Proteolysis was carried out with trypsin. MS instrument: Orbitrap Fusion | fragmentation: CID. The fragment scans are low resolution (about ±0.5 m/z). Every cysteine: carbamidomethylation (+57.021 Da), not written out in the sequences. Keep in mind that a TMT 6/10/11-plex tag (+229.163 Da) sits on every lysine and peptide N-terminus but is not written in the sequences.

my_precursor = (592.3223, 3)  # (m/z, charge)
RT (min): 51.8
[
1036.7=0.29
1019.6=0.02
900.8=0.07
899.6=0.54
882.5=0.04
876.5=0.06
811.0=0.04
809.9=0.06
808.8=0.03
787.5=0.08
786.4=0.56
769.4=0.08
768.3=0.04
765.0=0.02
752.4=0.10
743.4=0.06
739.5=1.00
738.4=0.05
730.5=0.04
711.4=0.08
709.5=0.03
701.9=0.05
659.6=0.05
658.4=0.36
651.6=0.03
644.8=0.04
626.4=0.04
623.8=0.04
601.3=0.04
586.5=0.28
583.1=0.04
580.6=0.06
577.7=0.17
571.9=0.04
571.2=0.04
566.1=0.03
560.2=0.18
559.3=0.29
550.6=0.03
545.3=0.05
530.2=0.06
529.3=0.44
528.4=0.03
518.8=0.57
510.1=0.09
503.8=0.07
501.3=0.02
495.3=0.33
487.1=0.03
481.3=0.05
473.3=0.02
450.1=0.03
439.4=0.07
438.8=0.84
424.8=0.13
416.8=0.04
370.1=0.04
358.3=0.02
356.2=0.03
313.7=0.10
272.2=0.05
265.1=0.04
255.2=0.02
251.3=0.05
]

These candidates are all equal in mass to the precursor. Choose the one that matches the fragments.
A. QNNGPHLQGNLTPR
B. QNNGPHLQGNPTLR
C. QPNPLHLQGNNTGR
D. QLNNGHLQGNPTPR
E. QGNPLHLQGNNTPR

Answer: E, QGNPLHLQGNNTPR. Matching the b and y ions to the spectrum gives 10 for A, 7 for B, 2 for C, 10 for D and 22 for E.

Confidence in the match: 99%
Fragment annotation: y2-NH3 = 255.2; y2 = 272.2; b4 2+ = 313.7; y3-NH3 = 356.2; b1 = 358.3; b6 2+ = 438.8; b7 2+ = 495.3; y9-H2O 2+ or y9-NH3 2+ = 510.1; y9 2+ = 518.8; b3 = 529.3; b3 isotope = 530.2; b8 2+ = 559.3; p-H2O 3+ = 586.5; y5 = 601.3; y11 2+ = 623.8; b4 = 626.4; y6 = 658.4; b11 2+ = 701.9; y13 2+ = 709.5; b5 = 739.5; b12 2+ = 752.4; y7-NH3 = 769.4; y7 = 786.4; y7 isotope = 787.5; b6 = 876.5; y8 = 899.6; y9 = 1036.7